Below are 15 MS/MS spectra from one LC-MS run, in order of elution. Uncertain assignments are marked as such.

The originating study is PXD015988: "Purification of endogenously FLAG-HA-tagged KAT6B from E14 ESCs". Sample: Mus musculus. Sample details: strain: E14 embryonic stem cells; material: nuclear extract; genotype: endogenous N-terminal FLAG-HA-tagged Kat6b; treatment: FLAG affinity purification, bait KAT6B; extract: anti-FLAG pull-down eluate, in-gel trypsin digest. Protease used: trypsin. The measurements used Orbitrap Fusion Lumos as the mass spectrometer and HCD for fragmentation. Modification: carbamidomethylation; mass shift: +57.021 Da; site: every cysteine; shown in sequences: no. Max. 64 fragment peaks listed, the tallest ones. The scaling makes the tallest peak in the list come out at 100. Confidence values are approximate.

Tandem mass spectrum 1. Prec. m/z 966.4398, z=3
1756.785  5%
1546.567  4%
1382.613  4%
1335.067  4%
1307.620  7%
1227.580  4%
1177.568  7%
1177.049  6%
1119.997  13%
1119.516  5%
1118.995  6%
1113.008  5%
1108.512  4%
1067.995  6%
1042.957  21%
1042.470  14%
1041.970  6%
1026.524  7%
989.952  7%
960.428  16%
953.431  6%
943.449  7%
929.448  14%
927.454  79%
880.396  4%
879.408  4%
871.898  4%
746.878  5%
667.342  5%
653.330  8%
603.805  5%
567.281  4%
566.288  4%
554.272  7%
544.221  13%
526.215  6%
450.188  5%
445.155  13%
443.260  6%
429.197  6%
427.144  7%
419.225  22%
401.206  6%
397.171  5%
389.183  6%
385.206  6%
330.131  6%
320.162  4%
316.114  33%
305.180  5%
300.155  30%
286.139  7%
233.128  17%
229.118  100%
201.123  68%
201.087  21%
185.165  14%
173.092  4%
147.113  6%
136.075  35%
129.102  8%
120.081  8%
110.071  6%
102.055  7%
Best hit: VEAEDLGIYYCFQGSHVPYTFGGGTK via the M+2 peak (confidence 90%)
Share of listed intensity explained: 67%; Residues whose order the peaks leave open: V1-E2, G7-Y9, C11-Q13, G14-H16, P18-Y19, G24-T25
Labelled peaks:
imm(E): 102.055
imm(H): 110.071
imm(F): 120.081
y1-H2O: 129.102
imm(Y): 136.075
y1: 147.113
y4-NH3++: 173.092
internal EA: 201.087
a2: 201.123
b2: 229.118
internal DLG: 286.139
b3: 300.155
y3: 305.180
internal AED: 316.114
internal EAE: 330.131
y5: 419.225
b4: 429.197
internal EAED: 445.155
b5-H2O: 526.215
b5: 544.221
y6: 566.288
y7: 667.342
y16++: 871.898
y9: 927.454
y17++: 953.431
y10: 1026.524
y20++: 1119.997
y13: 1307.620

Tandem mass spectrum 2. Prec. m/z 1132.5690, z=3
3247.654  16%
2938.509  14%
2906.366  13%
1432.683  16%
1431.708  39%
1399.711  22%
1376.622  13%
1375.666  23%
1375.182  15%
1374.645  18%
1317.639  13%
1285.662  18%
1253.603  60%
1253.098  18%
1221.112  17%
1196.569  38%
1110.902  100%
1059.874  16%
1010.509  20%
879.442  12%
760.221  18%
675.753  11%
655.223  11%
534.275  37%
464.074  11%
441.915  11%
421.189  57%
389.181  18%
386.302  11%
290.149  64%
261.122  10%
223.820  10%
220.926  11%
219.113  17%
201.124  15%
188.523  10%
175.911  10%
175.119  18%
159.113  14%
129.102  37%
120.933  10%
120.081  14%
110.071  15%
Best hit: AFAMIIDKLEEDINSSM[Oxidation]TN[Deamidated]STAASRPPVTLR (confidence 40%) / AFAMIIDKLEEDIN[Deamidated]SSM[Oxidation]TNSTAASRPPVTLR (confidence 30%)
Labelled peaks for the leading candidate:
imm(F): 120.081
y1: 175.119
b2: 219.113
b3: 290.149
b4: 421.189
b5: 534.275
y19++: 1010.509
y23++: 1253.603
y24-CH4SO++: 1285.662
y24++: 1317.639
y25++: 1375.182
y26-CH4SO++: 1399.711
y26++: 1431.708

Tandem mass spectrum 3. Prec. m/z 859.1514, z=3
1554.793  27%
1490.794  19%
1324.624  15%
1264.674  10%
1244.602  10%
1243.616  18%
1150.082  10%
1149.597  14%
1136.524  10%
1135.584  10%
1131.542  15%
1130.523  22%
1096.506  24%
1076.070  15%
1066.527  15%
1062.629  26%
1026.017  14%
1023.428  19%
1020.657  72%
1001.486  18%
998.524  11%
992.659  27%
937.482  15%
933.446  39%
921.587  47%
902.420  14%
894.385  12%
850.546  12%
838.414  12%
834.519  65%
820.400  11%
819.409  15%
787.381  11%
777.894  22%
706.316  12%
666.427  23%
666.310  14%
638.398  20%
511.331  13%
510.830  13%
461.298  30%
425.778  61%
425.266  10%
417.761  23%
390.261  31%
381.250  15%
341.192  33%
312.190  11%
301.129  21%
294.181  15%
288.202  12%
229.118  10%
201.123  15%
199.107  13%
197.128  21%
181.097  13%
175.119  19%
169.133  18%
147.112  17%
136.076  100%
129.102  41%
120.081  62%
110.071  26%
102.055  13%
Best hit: RLPSVLLAAVPTLLEVDM[Oxidation]SQHLR via the M+1 peak (confidence 99%)
Share of listed intensity explained: 45%; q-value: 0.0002; Organism: Mus musculus; Residues whose order the peaks leave open: R1-L6, P11-L13, M18-Q20
Labelled peaks:
imm(E): 102.055
imm(H): 110.071
y1: 175.119
y2: 288.202
internal PTL-H2O: 294.181
internal PTL: 312.190
b7-H2O++: 381.250
b7++: 390.261
y3: 425.266
b8++: 425.778
b9++: 461.298
b10++: 510.830
b10++ isotope: 511.331
b6: 666.427
y13++: 777.894
y6: 787.381
y7-CH4SO: 838.414
b8: 850.546
y7: 902.420
b9: 921.587
y8-CH4SO: 937.482
a10: 992.659
y8: 1001.486
b10: 1020.657
y9-CH4SO: 1066.527
y9: 1130.523
y10: 1243.616
y13-CH4SO: 1490.794
y13: 1554.793

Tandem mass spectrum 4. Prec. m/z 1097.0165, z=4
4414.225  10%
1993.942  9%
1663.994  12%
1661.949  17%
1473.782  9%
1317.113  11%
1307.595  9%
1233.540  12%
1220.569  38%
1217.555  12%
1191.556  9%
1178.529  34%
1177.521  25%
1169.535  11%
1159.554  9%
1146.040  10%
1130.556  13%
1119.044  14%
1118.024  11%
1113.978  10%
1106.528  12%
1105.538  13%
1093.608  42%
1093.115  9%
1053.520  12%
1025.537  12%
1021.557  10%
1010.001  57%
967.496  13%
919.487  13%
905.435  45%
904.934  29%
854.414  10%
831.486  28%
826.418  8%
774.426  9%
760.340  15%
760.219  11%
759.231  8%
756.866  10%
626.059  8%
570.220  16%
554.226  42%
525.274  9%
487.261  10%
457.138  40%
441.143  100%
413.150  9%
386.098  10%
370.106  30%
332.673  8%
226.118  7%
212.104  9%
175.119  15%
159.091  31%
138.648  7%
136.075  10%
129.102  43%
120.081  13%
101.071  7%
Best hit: IPQDSIAEIYNQWEEQGM[Oxidation]ESPLPAEDDNAIREHLCIR via the M+2 peak (confidence 85%)
Share of listed intensity explained: 25%; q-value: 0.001; Organism: Mus musculus; Residues whose order the peaks leave open: I1-E8, N11-G17, P21-L22, P23-I36
Labelled peaks:
imm(Q): 101.071
imm(Y): 136.075
imm(W): 159.091
y1: 175.119
b8: 854.414
y15++: 904.934
y15++ isotope: 905.435
b9: 967.496
y17++: 1010.001
y18++: 1053.520
y19++: 1118.024
b10: 1130.556
y20-CH4SO++: 1159.554
y20++: 1191.556

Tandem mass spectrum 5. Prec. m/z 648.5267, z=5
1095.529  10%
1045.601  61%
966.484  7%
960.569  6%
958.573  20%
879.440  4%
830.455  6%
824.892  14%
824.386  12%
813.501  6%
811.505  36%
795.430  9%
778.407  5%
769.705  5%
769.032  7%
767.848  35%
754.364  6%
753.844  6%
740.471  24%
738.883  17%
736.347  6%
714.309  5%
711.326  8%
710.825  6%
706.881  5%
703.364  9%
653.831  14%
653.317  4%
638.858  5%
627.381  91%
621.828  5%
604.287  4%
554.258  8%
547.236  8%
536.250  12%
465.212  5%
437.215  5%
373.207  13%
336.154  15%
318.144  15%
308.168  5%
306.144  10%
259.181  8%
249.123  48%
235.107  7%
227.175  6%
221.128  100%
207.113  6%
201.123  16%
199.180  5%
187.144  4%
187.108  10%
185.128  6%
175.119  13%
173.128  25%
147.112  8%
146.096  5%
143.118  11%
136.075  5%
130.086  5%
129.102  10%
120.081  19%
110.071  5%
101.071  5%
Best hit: IGHTGMETEHIVDNILAVSEM[Oxidation]LSEKLPEK via the M+2 peak (confidence 80%) / IGHTGMETEHIVDN[Deamidated]ILAVSEM[Oxidation]LSEKLPEK via the M+1 peak (confidence 10%)
Organism: Mus musculus
Labelled peaks for the leading candidate:
imm(H): 110.071
y1-H2O: 129.102
y1-NH3: 130.086
a2: 143.118
y1: 147.112
y3++: 187.108
b3: 308.168
y3: 373.207
b10++: 547.236
y11-CH4SO++: 621.828
b12++: 653.317
y11++: 653.831
y12++: 703.364
y13-CH4SO++: 706.881
b13++: 710.825
b13++ isotope: 711.326
y13++: 738.883
b14++: 767.848
y14++: 795.430
b15++: 824.386
b15++ isotope: 824.892
y7: 830.455
y17++: 966.484

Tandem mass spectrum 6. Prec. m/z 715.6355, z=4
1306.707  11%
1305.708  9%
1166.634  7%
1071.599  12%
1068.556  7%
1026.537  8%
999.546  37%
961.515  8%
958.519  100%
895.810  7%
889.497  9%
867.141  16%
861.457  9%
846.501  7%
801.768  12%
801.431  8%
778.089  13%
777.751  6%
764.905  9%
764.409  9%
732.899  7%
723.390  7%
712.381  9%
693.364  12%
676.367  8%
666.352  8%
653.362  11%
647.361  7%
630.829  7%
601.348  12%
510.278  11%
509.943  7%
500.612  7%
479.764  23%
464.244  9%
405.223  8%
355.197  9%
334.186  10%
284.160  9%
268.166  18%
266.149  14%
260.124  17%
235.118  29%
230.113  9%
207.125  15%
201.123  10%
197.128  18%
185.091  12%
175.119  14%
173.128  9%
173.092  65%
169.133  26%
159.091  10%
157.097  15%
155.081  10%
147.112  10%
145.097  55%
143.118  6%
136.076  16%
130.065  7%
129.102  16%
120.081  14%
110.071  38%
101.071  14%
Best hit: unknown

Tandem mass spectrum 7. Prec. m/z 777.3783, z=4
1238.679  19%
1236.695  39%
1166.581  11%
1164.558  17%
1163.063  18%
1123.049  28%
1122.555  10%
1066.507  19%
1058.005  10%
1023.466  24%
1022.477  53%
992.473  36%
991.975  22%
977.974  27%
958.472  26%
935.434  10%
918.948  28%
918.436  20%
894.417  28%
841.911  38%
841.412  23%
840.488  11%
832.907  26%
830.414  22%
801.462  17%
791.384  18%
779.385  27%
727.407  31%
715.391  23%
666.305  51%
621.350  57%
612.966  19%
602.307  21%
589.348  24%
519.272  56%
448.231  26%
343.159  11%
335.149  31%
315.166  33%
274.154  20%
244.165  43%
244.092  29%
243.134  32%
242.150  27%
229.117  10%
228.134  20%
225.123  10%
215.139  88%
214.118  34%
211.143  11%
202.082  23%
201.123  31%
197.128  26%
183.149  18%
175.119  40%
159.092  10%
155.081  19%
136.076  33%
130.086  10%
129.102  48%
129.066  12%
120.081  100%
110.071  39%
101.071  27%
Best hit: LPETFNFCHLAHLTPGFVGADLM[Oxidation]ALCR via the M+3 peak (confidence 65%) / LPETFN[Deamidated]FCHLAHLTPGFVGADLM[Oxidation]ALCR via the M+2 peak (confidence 25%)
Organism: Mus musculus
Labelled peaks for the leading candidate:
imm(H): 110.071
imm(F): 120.081
y1: 175.119
a2: 183.149
b2: 211.143
internal VGA: 228.134
internal GAD: 244.092
y2: 335.149
internal VGAD: 343.159
y3: 448.231
y4: 519.272
y5-CH4SO: 602.307
y5: 666.305
y6-CH4SO: 715.391
y6: 779.385
y7-CH4SO: 830.414
b14-NH3++: 832.907
b14++: 841.412
b14++ isotope: 841.911
y7: 894.417
b16++: 918.436
y9-CH4SO: 958.472
b17++: 991.975
b17++ isotope: 992.473
y9: 1022.477
b21++: 1163.063

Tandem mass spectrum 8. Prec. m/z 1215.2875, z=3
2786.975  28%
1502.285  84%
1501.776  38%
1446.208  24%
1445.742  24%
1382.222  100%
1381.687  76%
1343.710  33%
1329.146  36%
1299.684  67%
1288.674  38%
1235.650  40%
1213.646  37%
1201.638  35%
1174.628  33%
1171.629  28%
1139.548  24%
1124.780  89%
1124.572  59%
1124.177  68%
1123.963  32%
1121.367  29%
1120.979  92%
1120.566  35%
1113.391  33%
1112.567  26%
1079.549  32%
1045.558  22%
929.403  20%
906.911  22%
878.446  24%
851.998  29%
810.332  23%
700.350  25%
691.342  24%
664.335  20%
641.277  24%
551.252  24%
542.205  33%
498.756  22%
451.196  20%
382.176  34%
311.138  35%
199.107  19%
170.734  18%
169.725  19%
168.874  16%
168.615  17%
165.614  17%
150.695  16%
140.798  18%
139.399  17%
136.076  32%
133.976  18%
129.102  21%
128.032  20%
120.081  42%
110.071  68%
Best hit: FYACVLQ[Deamidated]YQEALSHPLALHLNPVTNMVCLLK (confidence 60%) / FYACVLQYQEALSHPLALHLNPVTNMVCLLK via the M+1 peak (confidence 15%) / FYACVLQYQ[Deamidated]EALSHPLALHLNPVTNMVCLLK (confidence 10%)
Organism: Mus musculus
Labelled peaks for the leading candidate:
imm(H): 110.071
imm(F): 120.081
y1-H2O: 129.102
imm(Y): 136.076
b2: 311.138
b3: 382.176
b4: 542.205
b5: 641.277
y10: 1174.628
y22++: 1235.650
y11: 1288.674
y23++: 1299.684
y25++: 1445.742
y26++: 1502.285

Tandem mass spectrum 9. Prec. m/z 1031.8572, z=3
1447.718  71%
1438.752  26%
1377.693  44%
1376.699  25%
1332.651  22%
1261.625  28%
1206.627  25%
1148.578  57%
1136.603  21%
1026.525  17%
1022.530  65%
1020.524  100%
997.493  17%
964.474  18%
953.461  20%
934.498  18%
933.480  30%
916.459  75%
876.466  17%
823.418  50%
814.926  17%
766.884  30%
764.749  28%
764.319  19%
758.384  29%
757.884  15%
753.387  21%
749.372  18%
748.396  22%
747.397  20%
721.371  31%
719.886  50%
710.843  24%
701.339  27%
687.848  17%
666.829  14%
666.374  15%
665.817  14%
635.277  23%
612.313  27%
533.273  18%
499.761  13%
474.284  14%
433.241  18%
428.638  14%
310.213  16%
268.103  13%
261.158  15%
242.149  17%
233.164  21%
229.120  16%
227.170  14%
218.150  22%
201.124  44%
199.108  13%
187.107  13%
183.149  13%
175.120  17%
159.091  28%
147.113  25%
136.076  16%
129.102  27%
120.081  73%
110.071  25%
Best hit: SRFEDEKQQLASLIADLQSSVSNLSQAK via the M+1 peak (confidence 90%)
Share of listed intensity explained: 47%; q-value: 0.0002; Organism: Mus musculus; Residues whose order the peaks leave open: S1-D5, K7-L10, S12-L13, I14-A15, S19-V21, S22-L24, S25-Q26
Labelled peaks:
imm(F): 120.081
y1-H2O: 129.102
y1: 147.113
internal SV: 187.107
y2-NH3: 201.124
y2: 218.150
internal DL: 229.120
internal QL: 242.149
y4: 433.241
b5: 635.277
b11++: 666.829
b12-H2O++: 701.339
y7: 747.397
y7 isotope: 748.396
b13-H2O++: 757.884
b13-H2O++ isotope: 758.384
b6: 764.319
b13++: 766.884
b16++: 916.459
y10: 1020.524
y11: 1148.578
b10: 1261.625
b11: 1332.651
y13: 1376.699
y13 isotope: 1377.693

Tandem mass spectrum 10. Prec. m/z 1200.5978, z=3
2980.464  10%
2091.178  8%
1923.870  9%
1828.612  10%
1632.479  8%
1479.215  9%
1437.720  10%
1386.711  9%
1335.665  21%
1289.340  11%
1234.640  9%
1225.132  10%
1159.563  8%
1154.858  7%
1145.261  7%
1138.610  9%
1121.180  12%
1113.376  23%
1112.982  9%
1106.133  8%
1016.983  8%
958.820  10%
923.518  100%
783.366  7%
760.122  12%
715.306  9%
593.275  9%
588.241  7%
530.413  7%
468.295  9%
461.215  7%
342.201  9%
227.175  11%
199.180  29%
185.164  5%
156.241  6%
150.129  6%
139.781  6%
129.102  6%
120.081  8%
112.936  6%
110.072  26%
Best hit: ILDN[Deamidated]GEWTPTLQHYLSYSEDSLLPVMQHLAK (confidence 30%) / ILDNGEWTPTLQHYLSYSEDSLLPVMQHLAK via the M+1 peak (confidence 30%)
Labelled peaks for the leading candidate:
imm(H): 110.072
y1-H2O: 129.102
a2: 199.180
b2: 227.175
b3: 342.201
y4: 468.295
y8: 923.518
b17++: 1016.983
y23++: 1335.665

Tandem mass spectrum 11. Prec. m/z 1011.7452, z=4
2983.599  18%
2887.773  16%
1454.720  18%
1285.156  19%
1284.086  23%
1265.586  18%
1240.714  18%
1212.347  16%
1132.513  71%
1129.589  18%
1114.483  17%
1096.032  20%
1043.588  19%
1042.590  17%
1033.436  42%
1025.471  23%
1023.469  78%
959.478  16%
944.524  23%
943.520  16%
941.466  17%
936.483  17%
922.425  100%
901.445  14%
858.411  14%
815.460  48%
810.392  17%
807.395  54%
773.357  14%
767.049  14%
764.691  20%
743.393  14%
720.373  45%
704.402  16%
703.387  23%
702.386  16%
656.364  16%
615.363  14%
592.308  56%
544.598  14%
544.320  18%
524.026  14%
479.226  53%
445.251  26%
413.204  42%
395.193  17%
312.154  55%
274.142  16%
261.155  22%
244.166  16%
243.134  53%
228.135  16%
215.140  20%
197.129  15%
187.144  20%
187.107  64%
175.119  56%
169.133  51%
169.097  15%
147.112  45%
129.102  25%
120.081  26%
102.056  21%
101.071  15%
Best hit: WASQCLATDVPVDTLESNLQHLSVLELTDSGALM[Oxidation]ANK via the M+1 peak (confidence 35%) / WASQCLATDVPVDTLESN[Deamidated]LQHLSVLELTDSGALM[Oxidation]ANK (confidence 25%) / WASQCLATDVPVDTLESNLQ[Deamidated]HLSVLELTDSGALM[Oxidation]ANK (confidence 20%)
Labelled peaks for the leading candidate:
imm(Q): 101.071
imm(E): 102.056
y1-H2O: 129.102
y1: 147.112
y2: 261.155
internal DVP: 312.154
y8-H2O++: 395.193
internal TDVP: 413.204
y4: 479.226
y5: 592.308
y7: 720.373
y8: 807.395
y9: 922.425
y10-CH4SO: 959.478
y10: 1023.469
b9: 1033.436
b10-H2O: 1114.483
b10: 1132.513
y12: 1265.586

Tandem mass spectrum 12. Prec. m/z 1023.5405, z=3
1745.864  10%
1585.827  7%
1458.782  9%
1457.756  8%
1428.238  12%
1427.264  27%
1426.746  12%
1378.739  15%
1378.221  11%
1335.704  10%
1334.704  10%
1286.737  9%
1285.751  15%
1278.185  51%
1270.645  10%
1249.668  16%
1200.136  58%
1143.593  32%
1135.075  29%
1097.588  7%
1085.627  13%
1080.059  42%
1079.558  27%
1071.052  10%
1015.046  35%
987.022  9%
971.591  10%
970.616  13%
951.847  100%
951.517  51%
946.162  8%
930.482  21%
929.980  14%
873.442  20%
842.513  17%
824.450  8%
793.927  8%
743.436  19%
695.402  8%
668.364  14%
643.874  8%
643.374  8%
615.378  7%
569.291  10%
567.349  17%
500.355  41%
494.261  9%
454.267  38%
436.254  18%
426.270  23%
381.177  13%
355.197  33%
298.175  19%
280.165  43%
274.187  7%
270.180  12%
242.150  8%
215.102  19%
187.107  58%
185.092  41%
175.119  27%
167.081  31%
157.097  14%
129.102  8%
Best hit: DVPSLGVLQEGLLCQGDSLDKVQDLLVR via the M+2 peak (confidence 99%)
Share of listed intensity explained: 73%; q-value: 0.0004; Organism: Mus musculus; Residues whose order the peaks leave open: D1-V2, G11-L12, Q15-D17, S18-L19
Labelled peaks:
internal GV-CO: 129.102
internal GV: 157.097
internal PS-H2O: 167.081
y1: 175.119
internal PS: 185.092
a2: 187.107
b2: 215.102
internal LQ: 242.150
internal LGV: 270.180
y2: 274.187
internal PSL-H2O: 280.165
internal PSL: 298.175
internal PSLG: 355.197
b4-H2O: 381.177
internal PSLGV: 454.267
b5-H2O: 494.261
y4: 500.355
internal PSLGVL: 567.349
b6: 569.291
y5: 615.378
y11++: 643.374
y11++ isotope: 643.874
b7: 668.364
y6: 743.436
y7: 842.513
y15++: 873.442
y16++: 929.980
y16++ isotope: 930.482
y8: 970.616
y18++: 1015.046
y19-NH3++: 1071.052
y19++: 1079.558
y19++ isotope: 1080.059
y9: 1085.627
y20-NH3++: 1135.075
y20++: 1143.593
y21++: 1200.136
y22++: 1249.668
y23++: 1278.185
y11: 1285.751
y24++: 1334.704
y25++: 1378.221
y26++: 1426.746
y14: 1585.827
y15: 1745.864

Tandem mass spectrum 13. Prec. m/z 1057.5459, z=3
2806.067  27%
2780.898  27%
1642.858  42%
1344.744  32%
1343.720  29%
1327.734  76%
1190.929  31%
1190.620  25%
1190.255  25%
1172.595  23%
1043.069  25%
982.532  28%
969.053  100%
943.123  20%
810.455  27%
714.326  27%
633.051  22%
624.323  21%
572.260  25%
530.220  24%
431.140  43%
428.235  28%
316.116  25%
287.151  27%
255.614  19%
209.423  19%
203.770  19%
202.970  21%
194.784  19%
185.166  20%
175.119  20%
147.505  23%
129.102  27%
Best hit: VLDDEAAQ[Deamidated]ELM[Oxidation]PVVAGAVFTLTAHLSQAVR via the M+2 peak (confidence 35%) / VLDDEAAQELM[Oxidation]PVVAGAVFTLTAHLSQAVR via the M+3 peak (confidence 25%)
Labelled peaks for the leading candidate:
y1: 175.119
a2: 185.166
internal DDEA: 431.140
b5: 572.260
b7: 714.326
y7: 810.455
y19++: 969.053
y9: 982.532
y12: 1343.720

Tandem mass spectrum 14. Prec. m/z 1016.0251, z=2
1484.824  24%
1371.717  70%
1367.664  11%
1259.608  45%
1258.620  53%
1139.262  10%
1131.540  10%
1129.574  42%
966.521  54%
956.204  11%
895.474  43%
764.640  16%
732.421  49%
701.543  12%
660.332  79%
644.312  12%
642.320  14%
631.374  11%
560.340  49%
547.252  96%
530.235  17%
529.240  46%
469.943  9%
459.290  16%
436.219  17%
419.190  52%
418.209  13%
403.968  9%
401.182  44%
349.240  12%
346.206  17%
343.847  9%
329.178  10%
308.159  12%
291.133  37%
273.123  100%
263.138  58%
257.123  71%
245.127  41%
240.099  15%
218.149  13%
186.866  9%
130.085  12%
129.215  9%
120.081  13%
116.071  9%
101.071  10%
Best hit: [Acetyl]-TFQQILEYAYTATLQAK (confidence 85%)
Precursor mass error: -0.2 ppm; Share of listed intensity explained: 77%; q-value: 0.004; Organism: Mus musculus; Residues whose order the peaks leave open: T1-F2, A16-K17
Labelled peaks:
imm(Q): 101.071
a1: 116.071
imm(F): 120.081
y1-NH3: 130.085
y2: 218.149
internal QQ: 257.123
a2: 263.138
b2-H2O: 273.123
b2: 291.133
y3-NH3: 329.178
y3: 346.206
b3-H2O: 401.182
b3: 419.190
y4: 459.290
b4-H2O: 529.240
b4: 547.252
y5: 560.340
y6: 631.374
b5-H2O: 642.320
b5: 660.332
y7: 732.421
y8: 895.474
y9: 966.521
y10: 1129.574
y11: 1258.620
y12: 1371.717

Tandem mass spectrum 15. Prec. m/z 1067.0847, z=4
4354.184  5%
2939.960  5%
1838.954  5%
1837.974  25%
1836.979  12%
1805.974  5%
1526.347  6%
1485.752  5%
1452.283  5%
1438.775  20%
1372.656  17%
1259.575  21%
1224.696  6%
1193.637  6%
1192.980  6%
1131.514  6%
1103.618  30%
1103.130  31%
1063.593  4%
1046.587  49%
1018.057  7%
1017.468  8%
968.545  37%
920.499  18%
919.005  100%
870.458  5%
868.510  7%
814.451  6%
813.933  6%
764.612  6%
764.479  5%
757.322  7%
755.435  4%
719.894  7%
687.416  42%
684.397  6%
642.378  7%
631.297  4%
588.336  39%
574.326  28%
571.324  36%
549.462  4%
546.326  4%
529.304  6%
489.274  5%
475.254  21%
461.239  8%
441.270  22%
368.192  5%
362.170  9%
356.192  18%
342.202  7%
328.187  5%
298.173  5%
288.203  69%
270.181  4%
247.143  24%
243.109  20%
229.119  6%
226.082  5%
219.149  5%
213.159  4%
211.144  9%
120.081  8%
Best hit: VFVDLLPAAQCTQFINQLLGVVPLSTPTEDKLALPADIR via the M+2 peak (confidence 85%)
Share of listed intensity explained: 72%; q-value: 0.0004; Organism: Mus musculus; Residues whose order the peaks leave open: V1-F2, V3-D4, P7-L18, P23-L24, S25-T26, P27-K31, P35-D37, I38-R39
Labelled peaks:
imm(F): 120.081
internal LP: 211.144
a2: 219.149
internal DL: 229.119
internal NQ: 243.109
b2: 247.143
internal LGV: 270.181
y2: 288.203
internal PLS: 298.173
internal VDL: 328.187
internal DLL: 342.202
internal INQ: 356.192
internal FVD: 362.170
internal PAAQ: 368.192
internal VDLL: 441.270
b4: 461.239
internal FVDL: 475.254
a5: 546.326
y5: 571.324
b5: 574.326
y6: 684.397
b6: 687.416
y13++: 719.894
y7: 755.435
y15++: 813.933
y8: 868.510
y17++: 919.005
y18++: 968.545
y19++: 1018.057
y20++: 1046.587
y21++: 1103.130
y33+++: 1192.980
y13: 1438.775
y17: 1836.979
b34-H2O++: 1837.974